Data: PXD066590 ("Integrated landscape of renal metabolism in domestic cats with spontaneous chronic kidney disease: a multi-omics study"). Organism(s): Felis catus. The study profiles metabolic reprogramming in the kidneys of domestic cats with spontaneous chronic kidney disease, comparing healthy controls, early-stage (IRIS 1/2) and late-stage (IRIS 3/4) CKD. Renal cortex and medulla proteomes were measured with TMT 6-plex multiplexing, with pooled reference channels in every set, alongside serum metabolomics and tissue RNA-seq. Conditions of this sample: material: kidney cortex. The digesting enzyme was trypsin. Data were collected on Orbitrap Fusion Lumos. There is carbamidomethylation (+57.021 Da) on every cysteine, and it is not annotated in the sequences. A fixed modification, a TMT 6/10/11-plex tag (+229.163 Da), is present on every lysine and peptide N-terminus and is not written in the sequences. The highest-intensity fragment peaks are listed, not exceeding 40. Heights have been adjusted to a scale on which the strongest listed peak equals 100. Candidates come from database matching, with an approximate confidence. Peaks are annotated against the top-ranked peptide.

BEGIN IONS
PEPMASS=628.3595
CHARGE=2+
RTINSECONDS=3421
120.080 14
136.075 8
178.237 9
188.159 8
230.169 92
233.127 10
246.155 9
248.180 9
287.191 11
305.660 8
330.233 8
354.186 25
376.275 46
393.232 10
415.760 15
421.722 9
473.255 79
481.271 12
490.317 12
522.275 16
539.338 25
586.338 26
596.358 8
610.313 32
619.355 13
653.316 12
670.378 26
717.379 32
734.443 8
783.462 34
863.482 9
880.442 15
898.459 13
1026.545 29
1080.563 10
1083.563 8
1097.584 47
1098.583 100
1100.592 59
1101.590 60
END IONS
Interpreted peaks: immonium Y 136.075, whole tag 230.169, b1 287.191, a2 330.233, y1 376.275, b3 473.255, y2 539.338, b4 586.338, parent-H2O^2+ 619.355, y3 670.378, b5 717.379, y4 783.462, b6 880.442
Top candidate: GADIMYK
How sure: confident
Chemical formula: C51[13C]8H96N10[15N]2O15S; Calculated monoisotopic mass: 1254.7048 Da; Mass error: -0.3 ppm; Intensity explained: 43%; Bonds covered: 5 of 6; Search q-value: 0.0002; Observed mass: 1254.704 Da